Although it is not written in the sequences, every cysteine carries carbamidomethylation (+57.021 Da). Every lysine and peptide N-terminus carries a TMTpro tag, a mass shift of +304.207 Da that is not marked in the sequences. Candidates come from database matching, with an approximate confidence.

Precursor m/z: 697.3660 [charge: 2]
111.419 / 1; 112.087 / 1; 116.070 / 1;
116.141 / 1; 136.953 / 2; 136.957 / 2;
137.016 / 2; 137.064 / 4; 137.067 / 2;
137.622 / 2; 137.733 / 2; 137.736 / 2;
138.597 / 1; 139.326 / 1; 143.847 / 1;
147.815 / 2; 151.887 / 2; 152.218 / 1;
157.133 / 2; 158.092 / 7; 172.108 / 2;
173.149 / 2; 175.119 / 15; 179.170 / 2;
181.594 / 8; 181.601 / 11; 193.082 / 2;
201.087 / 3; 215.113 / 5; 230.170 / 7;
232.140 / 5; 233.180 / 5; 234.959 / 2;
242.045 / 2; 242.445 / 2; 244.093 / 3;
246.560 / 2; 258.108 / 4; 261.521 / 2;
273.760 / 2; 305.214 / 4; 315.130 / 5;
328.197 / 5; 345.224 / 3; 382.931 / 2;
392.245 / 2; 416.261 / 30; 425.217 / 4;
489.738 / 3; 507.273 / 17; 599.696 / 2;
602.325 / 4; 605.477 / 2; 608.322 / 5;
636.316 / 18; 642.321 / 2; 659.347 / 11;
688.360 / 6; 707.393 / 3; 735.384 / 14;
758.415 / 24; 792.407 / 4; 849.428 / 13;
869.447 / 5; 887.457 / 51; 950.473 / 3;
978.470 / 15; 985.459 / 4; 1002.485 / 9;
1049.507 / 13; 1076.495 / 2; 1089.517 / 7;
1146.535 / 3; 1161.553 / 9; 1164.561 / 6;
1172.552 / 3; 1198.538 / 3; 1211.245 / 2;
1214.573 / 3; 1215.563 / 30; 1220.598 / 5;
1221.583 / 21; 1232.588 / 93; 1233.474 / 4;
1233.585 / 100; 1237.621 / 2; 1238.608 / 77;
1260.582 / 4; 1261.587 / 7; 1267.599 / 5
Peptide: SDEVGGEALGR
ID confidence: confident
Modified residues: only the fixed ones
Molecular formula: C51[13C]7H97N15[15N]2O22
Calculated mass: 1392.7170 Da
Precursor mass error: +0.3 ppm
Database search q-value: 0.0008
Precursor neutral mass: 1392.717 Da
Order not fixed by the main ion series: none
Peak identities: y9 at 887.46 | y4 at 416.26 | y8 at 758.42 | b3 at 636.32 | b2 at 507.27 | y1 at 175.12 | b7 at 978.47 | b4 at 735.38 | b6 at 849.43 | b8 at 1049.51 | y7 at 659.35 | y10 at 1002.49 | y1-NH3 at 158.09 | precursor-H2O(2+) at 688.36 | y2-NH3 at 215.11 | internal GGEA at 315.13 | y3-NH3 at 328.20 | y2 at 232.14 | y9-H2O at 869.45 | a3 at 608.32 | y6 at 602.33 | b5 at 792.41 | internal GEA at 258.11 | y10-NH3 at 985.46 | cleaved tag at 305.21 | y3 at 345.22 | a4 at 707.39 | internal GGE at 244.09 | a7 at 950.47 | y7-NH3 at 642.32 | b1 at 392.25 | R-NH3 immonium at 112.09

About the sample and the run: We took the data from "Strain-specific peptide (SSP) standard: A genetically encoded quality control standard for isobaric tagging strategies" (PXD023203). The sample was taken from Mus musculus. Sample conditions: material: liver; mixed channels: liver from 8 mouse strains (129S1/SvImJ, A/J, C57BL/6J, CAST/EiJ, NOD/ShiLtJ, NZO/HlLtJ, PWK/PhJ, WSB/EiJ). Proteolysis: trypsin. Instrument = Orbitrap Eclipse; fragmentation = HCD.